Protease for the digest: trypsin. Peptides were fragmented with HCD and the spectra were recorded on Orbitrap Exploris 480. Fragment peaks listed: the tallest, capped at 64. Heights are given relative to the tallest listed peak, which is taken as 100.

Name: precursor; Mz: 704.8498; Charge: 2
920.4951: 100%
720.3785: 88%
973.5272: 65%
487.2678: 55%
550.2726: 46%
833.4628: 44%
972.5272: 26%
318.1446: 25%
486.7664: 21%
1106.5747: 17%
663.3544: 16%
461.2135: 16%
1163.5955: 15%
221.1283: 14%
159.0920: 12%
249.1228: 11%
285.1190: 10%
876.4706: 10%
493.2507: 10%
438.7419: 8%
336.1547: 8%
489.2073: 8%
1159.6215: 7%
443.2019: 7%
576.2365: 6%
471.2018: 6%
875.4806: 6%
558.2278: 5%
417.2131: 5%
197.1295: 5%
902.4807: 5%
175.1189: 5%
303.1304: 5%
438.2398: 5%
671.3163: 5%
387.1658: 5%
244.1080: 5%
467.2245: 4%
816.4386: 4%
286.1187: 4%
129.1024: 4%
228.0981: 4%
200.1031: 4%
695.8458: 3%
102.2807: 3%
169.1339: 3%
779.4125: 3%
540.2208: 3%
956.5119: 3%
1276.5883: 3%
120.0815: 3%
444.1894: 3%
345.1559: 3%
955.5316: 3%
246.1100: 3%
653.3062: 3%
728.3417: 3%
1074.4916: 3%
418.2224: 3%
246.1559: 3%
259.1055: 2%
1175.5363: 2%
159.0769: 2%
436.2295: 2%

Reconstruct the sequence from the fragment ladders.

Neutral mass 1407.685 Da (precursor m/z 704.8498, 2+).

Series: y; read from: C-terminus; start: water plus a proton (19.018):
y1 175.1189: +156.1011 = R
y? 436.2295: +261.1106 = a gap consistent with F + N
y? 493.2507: +57.0212 = G
y? 550.2726: +57.0219 = G
y? 663.3544: +113.0818 = L/I
y? 720.3785: +57.0241 = G
y? 833.4628: +113.0843 = L/I
y? 920.4951: +87.0323 = S
y? 1106.5747: +186.0796 = W
y? 1163.5955: +57.0208 = G
End of the y ladder to MH+: 245.10 = a gap consistent with M + N

Stepping through the b ions from the N-terminus, beginning from a proton (1.007):
b? 246.1100: +245.1027 = a gap consistent with M + N
b? 303.1304: +57.0204 = G
b? 489.2073: +186.0769 = W
b? 576.2365: +87.0292 = S

Sequence with mass gaps: [245.1027 Da]GWSLGLGG[261.1106 Da]R. L is written for L/I.

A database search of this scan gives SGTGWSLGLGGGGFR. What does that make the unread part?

245.1027 Da is SGT, whose residues add up to 245.101.
261.1106 Da is GGF, whose residues add up to 261.111.
Whole peptide: calculated 1407.690 Da, measured 1407.685.

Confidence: 0.99
Annotated peaks: 120.0815 [imm F], 159.0769 [internal-GT], 159.0920 [imm W], 175.1189 [y1], 228.0981 [b3-H2O], 244.1080 [internal-GW], 246.1100 [b3], 285.1190 [b4-H2O], 303.1304 [b4], 345.1559 [internal-TGW], 418.2224 [y4-H2O], 436.2295 [y4], 461.2135 [a5], 471.2018 [b5-H2O], 489.2073 [b5], 493.2507 [y5], 550.2726 [y6], 558.2278 [b6-H2O], 576.2365 [b6], 663.3544 [y7], 671.3163 [b7-H2O], 695.8458 [p-H2O 2+], 720.3785 [y8], 728.3417 [b8-H2O], 816.4386 [y9-NH3], 833.4628 [y9], 902.4807 [y10-H2O], 920.4951 [y10], 1106.5747 [y11], 1163.5955 [y12]